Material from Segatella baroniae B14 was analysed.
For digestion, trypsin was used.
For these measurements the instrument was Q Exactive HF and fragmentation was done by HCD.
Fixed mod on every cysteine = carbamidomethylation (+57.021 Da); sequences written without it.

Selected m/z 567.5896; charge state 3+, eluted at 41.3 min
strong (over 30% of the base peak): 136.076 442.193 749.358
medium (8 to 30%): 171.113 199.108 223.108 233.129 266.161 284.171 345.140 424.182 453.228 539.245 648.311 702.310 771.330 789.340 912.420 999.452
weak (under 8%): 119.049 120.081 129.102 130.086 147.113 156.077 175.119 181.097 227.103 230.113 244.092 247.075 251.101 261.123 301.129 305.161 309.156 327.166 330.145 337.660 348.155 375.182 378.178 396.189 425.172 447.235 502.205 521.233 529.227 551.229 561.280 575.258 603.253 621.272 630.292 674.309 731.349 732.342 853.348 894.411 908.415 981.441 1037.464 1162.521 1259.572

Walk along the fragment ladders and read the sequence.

Precursor (3+) at m/z 567.5896: neutral mass 1699.747 Da.

y-ion ladder, read starting at the C-terminus, from H2O plus a proton (19.018):
y1 147.113: +128.095 = K
y2 284.171: +137.058 = H
y3 447.235: +163.064 = Y
y4 561.280: +114.045 = N
y5 648.311: +87.031 = S
y6 749.358: +101.047 = T
y7 912.420: +163.062 = Y
y8 999.452: +87.032 = S
y9 1162.521: +163.069 = Y
y10 1259.572: +97.051 = P
Last y ion to whole peptide (MH+): 441.18 = a gap, not read here

In the b series, reading runs from the N-terminus and begins at a proton (1.007):
b2 199.108: +198.101 = a gap that could be P + T
b3 327.166: +128.058 = Q
b4 442.193: +115.027 = D
b5 539.245: +97.052 = P
b6 702.310: +163.065 = Y
b7 789.340: +87.030 = S

Partial sequence: <gap 198.101>QDPYSYTSNYHK.

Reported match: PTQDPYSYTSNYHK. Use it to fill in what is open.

PT weighs 198.100, for the gap of 198.101.
Calculated mass 1699.748 Da; observed 1699.747 Da.

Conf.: high, 99%
What each peak is: {"129.102": "y1-H2O", "130.086": "y1-NH3", "136.076": "imm Y", "147.113": "y1", "171.113": "a2", "181.097": "b2-H2O", "199.108": "b2", "223.108": "internal YS-CO", "230.113": "internal TQ", "233.129": "internal PY-CO", "244.092": "internal QD", "251.101": "internal YS", "261.123": "internal PY", "266.161": "y2-H2O", "284.171": "y2", "301.129": "internal YH", "309.156": "b3-H2O", "327.166": "b3", "330.145": "internal PYS-H2O", "345.140": "internal TQD", "348.155": "internal PYS", "375.182": "y6 2+", "424.182": "b4-H2O", "442.193": "b4", "447.235": "y3", "502.205": "internal SNYH", "521.233": "b5-H2O", "539.245": "b5", "561.280": "y4", "630.292": "y10 2+", "648.311": "y5", "702.310": "b6", "731.349": "y6-H2O", "749.358": "y6", "771.330": "b7-H2O", "789.340": "b7", "894.411": "y7-H2O", "912.420": "y7", "981.441": "y8-H2O", "999.452": "y8", "1162.521": "y9", "1259.572": "y10"}